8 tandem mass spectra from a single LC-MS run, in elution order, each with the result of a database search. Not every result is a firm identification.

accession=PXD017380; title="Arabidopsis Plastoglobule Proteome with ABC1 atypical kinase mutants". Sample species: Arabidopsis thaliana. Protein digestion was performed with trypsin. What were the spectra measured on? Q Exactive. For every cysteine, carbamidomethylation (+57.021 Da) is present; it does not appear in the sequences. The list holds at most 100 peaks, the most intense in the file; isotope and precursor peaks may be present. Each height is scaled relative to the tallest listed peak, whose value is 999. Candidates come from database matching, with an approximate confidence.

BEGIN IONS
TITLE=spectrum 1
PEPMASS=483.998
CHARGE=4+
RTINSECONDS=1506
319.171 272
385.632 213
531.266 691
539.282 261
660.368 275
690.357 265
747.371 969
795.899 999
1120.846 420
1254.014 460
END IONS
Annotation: 795.90 (y15(2+)), 747.37 (y14(2+)), 660.37 (y6), 319.17 (y3), 690.36 (y12(2+))
Hits:
1) VVGSPGGPHYGHQDLISGR: 0.90
Theoretical neutral mass: 1931.9602 Da
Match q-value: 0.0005
Precursor neutral mass: 1931.963 Da
Stretches of unproven order: V1-S4, P8-Q13, D14-I16, S17-R19

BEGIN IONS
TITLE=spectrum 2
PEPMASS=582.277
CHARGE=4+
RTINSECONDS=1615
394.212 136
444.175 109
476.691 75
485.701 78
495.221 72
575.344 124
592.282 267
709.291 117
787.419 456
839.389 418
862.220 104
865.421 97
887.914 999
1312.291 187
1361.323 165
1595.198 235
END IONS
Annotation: 887.91 (y16(2+)), 787.42 (y7), 839.39 (y15(2+)), 592.28 (y16(3+)), 394.21 (y7(2+)), 575.34 (y5)
Hits:
1) SSLYTPPDHSHESTPDSELVK: 0.60
Precursor neutral mass: 2325.079 Da

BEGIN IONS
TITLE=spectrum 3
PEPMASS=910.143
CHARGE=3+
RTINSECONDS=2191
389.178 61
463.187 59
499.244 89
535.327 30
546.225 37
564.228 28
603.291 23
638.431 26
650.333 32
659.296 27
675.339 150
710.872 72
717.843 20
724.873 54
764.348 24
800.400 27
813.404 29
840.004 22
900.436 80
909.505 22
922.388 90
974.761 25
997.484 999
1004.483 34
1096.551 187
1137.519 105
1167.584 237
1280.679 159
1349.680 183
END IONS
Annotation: 997.48 (y9), 1167.58 (y11), 1096.55 (y10), 1349.68 (b13), 1280.68 (y12), 675.34 (b13(2+)), 499.24 (y9(2+)), 900.44 (y8), 724.87 (b14(2+)), 650.33 (y6), 813.40 (y7), 564.23 (internal-PSYDT), 638.43 (b6)
Hits:
1) VISKPLTM[+15.9949]GSFGDVLAVPSYDTISSK: 0.90
Theoretical neutral mass: 2727.4041 Da
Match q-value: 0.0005
Precursor neutral mass: 2727.407 Da
Stretches of unproven order: V1-L6, T7-D13, D21-K26

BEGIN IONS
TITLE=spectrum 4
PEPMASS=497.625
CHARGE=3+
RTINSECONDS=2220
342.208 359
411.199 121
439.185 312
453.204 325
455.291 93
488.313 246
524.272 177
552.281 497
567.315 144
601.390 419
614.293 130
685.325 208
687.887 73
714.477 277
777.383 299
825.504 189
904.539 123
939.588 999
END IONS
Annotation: 939.59 (y8), 552.28 (b5), 601.39 (y5), 439.19 (b4), 777.38 (b7), 714.48 (y6), 488.31 (y4), 825.50 (y7-17), 567.32 (internal-PQIID), 411.20 (a4), 687.89 (y12-17(2+))
Hits:
1) VSDHIPQIIDLIK: 0.90
Theoretical neutral mass: 1489.8504 Da
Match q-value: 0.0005
Precursor neutral mass: 1489.853 Da
Stretches of unproven order: V1-H4, P6-Q7, D10-K13

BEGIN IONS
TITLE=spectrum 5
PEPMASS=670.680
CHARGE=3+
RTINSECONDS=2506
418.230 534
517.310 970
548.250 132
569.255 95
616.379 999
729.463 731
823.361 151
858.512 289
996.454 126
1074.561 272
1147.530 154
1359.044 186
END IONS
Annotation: 616.38 (y6), 517.31 (y5), 729.46 (y7), 858.51 (y8), 1074.56 (y10), 823.36 (b7), 548.25 (b5-18)
Hits:
1) MFSSIQELDTEIVVATAR: 0.90
Theoretical neutral mass: 2009.0139 Da
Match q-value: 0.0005
Precursor neutral mass: 2009.018 Da
Stretches of unproven order: M1-E7, D9-T10, V14-R18

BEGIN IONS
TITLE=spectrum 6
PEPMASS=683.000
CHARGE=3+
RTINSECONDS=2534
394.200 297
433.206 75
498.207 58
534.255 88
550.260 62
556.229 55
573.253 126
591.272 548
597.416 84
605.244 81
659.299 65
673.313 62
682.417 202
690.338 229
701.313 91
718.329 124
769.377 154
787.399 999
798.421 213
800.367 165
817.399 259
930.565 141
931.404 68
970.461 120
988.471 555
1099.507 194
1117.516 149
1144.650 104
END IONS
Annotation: 787.40 (y8), 988.47 (y11), 591.27 (y6), 394.20 (y8(2+)), 817.40 (b7), 690.34 (y7), 1099.51 (b10-17), 800.37 (b7-17), 769.38 (y8-18), 1117.52 (y12), 718.33 (b6), 970.46 (y11-18), 534.26 (y5), 605.24 (b5), 433.21 (y4), 550.26 (y12-18(2+)), 673.31 (y7-17)
Hits:
1) MNMLDLVLEGGSPVGTDNGK: 0.99
Theoretical neutral mass: 2045.9762 Da
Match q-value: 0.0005
Precursor neutral mass: 2045.978 Da
Stretches of unproven order: M1-D5, G10-S12, D17-K20

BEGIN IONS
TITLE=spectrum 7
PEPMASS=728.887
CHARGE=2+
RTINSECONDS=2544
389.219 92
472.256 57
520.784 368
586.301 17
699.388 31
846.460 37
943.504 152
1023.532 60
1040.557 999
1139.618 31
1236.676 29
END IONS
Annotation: 1040.56 (y8), 520.78 (y8(2+)), 943.50 (y7), 1023.53 (y8-17), 472.26 (y7(2+)), 846.46 (y6), 1139.62 (y9), 699.39 (y5), 1236.68 (y10), 586.30 (y4)
Hits:
1) YGPVPPFLTYFR: 0.99
Theoretical neutral mass: 1455.7551 Da
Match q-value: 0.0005
Precursor neutral mass: 1455.759 Da
Stretches of unproven order: Y1-G2, T9-R12

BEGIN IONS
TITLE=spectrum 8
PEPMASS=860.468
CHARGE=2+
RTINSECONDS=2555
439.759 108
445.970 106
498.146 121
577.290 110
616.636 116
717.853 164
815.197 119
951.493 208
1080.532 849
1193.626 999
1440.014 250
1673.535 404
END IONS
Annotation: 1193.63 (y10), 1080.53 (y9), 951.49 (y8), 577.29 (y5)
Hits:
1) IVSNLLENFISVSER: 0.90
Theoretical neutral mass: 1718.9203 Da
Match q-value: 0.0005
Precursor neutral mass: 1718.921 Da
Stretches of unproven order: I1-L5, N8-I10, S11-R15